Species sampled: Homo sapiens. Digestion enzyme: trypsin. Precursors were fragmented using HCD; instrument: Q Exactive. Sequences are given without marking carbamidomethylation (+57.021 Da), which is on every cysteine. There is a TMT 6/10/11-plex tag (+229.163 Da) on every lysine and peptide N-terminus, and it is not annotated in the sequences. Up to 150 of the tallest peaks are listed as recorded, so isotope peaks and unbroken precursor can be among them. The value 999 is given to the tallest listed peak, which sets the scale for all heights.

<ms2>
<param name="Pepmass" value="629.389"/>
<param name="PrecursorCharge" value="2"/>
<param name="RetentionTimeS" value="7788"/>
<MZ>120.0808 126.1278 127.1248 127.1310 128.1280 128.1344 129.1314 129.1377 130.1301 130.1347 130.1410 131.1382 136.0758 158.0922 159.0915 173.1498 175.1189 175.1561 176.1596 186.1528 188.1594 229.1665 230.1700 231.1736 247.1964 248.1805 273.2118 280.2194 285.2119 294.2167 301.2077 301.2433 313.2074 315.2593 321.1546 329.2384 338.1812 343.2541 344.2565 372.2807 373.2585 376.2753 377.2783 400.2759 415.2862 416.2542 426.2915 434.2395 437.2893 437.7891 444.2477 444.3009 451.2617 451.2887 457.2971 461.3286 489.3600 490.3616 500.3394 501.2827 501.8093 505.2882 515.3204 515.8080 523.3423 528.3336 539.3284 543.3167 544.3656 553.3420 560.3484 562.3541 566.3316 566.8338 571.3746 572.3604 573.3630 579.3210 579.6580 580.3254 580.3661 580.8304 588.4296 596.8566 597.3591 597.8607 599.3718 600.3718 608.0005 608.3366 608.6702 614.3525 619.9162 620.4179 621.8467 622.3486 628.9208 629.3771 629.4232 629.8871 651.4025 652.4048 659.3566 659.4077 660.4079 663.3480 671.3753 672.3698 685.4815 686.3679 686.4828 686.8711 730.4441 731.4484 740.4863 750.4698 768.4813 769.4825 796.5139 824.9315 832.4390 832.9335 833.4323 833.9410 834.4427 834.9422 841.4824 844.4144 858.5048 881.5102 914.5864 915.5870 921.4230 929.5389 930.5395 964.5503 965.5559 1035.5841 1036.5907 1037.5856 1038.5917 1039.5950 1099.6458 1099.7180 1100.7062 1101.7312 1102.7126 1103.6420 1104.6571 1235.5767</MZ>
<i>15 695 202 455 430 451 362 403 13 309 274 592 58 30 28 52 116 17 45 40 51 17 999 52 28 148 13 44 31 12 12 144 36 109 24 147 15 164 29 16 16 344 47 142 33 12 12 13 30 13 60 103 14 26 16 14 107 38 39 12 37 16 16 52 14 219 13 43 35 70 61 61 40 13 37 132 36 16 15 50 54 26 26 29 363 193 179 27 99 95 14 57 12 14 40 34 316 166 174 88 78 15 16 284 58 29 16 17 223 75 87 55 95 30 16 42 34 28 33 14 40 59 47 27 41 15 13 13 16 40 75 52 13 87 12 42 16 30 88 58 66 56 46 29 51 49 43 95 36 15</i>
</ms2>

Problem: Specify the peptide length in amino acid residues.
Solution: The peptide has 7 residues.

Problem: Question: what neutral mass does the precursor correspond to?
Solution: In daltons, 1256.763, from (m/z − 1.00728) × 2.

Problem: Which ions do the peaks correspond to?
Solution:
- y1, 376.2753
- y2, 562.3541
- y3, 659.4077
- y4, 730.4441
- y5, 858.5048
- y6, 929.5389
- b1, 329.2384
- b2, 400.2759
- b3, 528.3336
- b4, 599.3718
- y5-17, 841.4824
- a1, 301.2433
- a2, 372.2807
- a3, 500.3394
- a4, 571.3746
- immonium W, 159.0915
- whole tag, 230.1700
- tag reporter, 126.1278
- tag reporter, 127.1248
- tag reporter, 127.1310
- tag reporter, 128.1280
- tag reporter, 128.1344
- tag reporter, 129.1314
- tag reporter, 129.1377
- tag reporter, 130.1301
- tag reporter, 130.1347
- tag reporter, 130.1410
- tag reporter, 131.1382
- whole tag isotope, 231.1736
- y1 isotope, 377.2783
- b4 isotope, 600.3718
- y3 isotope, 660.4079
- y4 isotope, 731.4484
- y6 isotope, 930.5395

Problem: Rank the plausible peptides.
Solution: VAQAPWK (99%)
Looks chimeric with: ITQPVLK [z=2] - b2 444.3009, y2 489.3600, b3 572.3604, y3 588.4296, y4 685.4815, b5 768.4813, y6 914.5864